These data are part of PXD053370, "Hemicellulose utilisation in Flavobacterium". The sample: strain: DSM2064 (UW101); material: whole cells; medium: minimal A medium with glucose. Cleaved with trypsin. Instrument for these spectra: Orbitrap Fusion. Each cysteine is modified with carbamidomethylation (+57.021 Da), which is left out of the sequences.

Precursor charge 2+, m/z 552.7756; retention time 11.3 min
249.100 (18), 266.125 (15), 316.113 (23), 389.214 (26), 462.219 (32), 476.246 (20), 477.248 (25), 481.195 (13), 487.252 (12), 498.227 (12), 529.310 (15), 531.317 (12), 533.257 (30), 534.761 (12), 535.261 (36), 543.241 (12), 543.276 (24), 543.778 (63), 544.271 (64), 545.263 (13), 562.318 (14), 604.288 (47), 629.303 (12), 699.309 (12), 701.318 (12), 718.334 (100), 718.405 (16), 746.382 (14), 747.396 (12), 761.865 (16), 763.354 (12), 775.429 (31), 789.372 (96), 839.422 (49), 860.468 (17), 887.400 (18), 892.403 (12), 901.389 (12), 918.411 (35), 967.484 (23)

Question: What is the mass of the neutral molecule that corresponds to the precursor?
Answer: 1103.537 Da, the result of (m/z minus 1.00728) times 2.

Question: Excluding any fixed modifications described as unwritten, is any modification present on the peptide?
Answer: Modifications to report: none.

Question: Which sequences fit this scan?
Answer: HQSYLSGNAK - high, 99%

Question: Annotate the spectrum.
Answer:
b2-NH3: 249.10
b2: 266.13
y4: 389.21
y5: 476.25
b5: 629.30
b6-NH3: 699.31
y8: 839.42
b8: 887.40
y9: 967.48

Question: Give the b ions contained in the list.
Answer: b2, b5 and b8.